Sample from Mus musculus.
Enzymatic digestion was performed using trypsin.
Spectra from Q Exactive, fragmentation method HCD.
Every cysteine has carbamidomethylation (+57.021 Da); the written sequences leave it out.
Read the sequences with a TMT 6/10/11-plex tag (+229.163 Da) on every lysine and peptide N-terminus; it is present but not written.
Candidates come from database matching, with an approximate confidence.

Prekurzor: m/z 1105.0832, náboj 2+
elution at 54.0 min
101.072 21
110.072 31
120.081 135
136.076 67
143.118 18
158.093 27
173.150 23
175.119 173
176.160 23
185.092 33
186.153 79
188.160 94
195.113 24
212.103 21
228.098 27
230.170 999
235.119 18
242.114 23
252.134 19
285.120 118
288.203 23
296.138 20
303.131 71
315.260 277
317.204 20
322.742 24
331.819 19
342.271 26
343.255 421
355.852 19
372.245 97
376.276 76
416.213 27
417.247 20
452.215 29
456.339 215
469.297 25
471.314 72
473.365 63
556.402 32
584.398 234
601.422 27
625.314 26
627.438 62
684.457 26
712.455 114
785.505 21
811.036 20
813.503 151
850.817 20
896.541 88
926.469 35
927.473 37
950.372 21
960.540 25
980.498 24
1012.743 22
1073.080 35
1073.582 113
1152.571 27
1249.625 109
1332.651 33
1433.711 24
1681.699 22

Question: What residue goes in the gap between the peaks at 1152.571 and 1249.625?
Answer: The residue matching the gap of 97.054 is proline (P), residue mass 97.053.

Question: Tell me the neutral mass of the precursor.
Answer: Mass (neutral) 2208.152 Da, computed as (m/z − 1.00728) × 2.

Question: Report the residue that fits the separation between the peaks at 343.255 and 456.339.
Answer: Here the gap is 113.084, a match for leucine or isoleucine (L/I) with its residue mass of 113.084.

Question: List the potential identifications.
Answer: ILQQTM(ox)PPEQSFFLER
Probability: 99%
Also possible: nothing close

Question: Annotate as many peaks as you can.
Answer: 175.119 y1 | 417.247 y3 | 926.469 y7 | 1152.571 y9 | 1249.625 y10 | 625.314 y10++ | 343.255 b1 | 456.339 b2 | 584.398 b3 | 712.455 b4 | 813.503 b5 | 960.540 b6 | 158.093 y1-NH3 | 1433.711 y12-CH4SO | 896.541 b6-CH4SO | 315.260 a1 | 556.402 a3 | 684.457 a4 | 785.505 a5 | 1073.080 precursor-CH4SO++ | 195.113 PP internal | 452.215 PPEQ internal | 101.072 Q immonium | 120.081 F immonium | 230.170 intact tag | 927.473 y7 M+1

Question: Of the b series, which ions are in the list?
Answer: b1, b2, b3, b4, b5 and b6.